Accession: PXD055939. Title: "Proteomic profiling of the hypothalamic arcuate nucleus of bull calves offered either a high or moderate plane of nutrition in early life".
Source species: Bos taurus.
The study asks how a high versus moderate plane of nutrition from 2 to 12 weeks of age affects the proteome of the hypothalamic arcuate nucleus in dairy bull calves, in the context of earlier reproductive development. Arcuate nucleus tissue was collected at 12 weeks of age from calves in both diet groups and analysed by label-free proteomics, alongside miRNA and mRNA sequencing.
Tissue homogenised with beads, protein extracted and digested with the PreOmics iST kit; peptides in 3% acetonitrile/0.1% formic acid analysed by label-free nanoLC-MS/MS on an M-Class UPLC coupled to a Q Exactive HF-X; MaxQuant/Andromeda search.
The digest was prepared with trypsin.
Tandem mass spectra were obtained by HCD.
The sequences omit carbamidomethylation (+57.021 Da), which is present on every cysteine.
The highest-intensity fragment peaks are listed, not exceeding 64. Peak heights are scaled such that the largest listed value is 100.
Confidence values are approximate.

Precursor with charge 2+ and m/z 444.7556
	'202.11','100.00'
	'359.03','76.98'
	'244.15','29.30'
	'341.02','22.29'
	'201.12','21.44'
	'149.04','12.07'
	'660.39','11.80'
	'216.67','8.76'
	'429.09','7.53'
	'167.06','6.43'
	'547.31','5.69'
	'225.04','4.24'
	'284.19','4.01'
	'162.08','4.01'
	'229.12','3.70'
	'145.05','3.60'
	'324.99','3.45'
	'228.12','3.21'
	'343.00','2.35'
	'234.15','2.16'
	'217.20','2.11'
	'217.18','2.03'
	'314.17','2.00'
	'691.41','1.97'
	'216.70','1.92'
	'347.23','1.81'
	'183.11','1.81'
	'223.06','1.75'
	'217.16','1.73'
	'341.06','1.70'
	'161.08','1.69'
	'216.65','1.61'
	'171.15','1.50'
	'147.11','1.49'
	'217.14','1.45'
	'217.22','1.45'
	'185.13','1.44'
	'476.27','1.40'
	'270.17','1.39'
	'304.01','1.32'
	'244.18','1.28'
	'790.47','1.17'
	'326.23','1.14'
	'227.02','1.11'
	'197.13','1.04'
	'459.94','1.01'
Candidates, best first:
  DILAELSK - 90%
PTMs: none
Elemental formula: C39H69N9O14
Monoisotopic mass: 887.4964 Da
Mass error: +0.3 ppm
Matched intensity: 13%
Bond coverage: 6 of 7
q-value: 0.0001
Taxon: Bos taurus
Observed mass: 887.497 Da
Order not shown by the fragments: D1-I2
Explained peaks: y1 147.11; a2 201.12; b2 229.12; y2 234.15; y3 347.23; y4 476.27; y5 547.31; y6 660.39